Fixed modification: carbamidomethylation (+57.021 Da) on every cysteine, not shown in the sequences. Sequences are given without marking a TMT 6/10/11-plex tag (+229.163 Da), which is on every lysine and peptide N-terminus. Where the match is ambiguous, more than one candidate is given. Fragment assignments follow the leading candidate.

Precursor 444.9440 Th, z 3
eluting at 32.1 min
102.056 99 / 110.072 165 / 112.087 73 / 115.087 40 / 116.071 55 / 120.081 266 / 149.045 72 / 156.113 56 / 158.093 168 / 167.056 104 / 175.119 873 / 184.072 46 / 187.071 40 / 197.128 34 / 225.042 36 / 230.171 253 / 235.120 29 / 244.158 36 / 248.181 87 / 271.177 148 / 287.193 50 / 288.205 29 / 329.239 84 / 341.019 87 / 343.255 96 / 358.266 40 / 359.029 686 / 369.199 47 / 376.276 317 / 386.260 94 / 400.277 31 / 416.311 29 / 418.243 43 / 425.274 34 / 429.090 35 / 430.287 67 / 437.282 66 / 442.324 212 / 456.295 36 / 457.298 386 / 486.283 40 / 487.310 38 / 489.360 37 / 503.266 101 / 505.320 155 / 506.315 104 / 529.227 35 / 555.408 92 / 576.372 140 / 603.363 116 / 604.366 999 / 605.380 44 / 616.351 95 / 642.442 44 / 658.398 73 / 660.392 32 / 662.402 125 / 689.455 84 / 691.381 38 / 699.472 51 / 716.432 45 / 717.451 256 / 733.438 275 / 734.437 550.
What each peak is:
  102.056 immonium E
  230.171 cleaved tag
  244.158 y2-H2O++
  329.239 b1
  358.266 y1-H2O
  376.276 y1
  442.324 b2
  487.310 y2-H2O
  505.320 y2
  555.408 b3
  616.351 y3-H2O
  642.442 b4
  691.381 y4
First choice: VIISGEEK (prob. 90%)
Formula: C54[13C]8H107N11[15N]2O18
Monoisotopic mass: 1331.8066 Da
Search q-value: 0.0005
Taxon: Rattus norvegicus
Observed mass: 1331.810 Da
Residues whose order the peaks leave open: G5-E6

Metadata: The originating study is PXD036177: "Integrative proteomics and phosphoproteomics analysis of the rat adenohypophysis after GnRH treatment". Derived from Rattus norvegicus. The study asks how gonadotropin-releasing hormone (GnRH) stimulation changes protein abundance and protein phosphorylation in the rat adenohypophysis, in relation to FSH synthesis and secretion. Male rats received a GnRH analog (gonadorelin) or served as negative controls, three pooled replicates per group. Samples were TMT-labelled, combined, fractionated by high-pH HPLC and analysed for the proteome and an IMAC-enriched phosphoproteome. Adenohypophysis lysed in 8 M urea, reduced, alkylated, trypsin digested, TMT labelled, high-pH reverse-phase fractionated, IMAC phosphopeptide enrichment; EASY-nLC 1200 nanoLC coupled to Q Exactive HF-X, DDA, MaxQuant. Conditions of this sample: material: adenohypophysis; multiplexed conditions: negative control and GnRH (gonadorelin) treated. The digesting enzyme was trypsin. Ion dissociation was performed by HCD.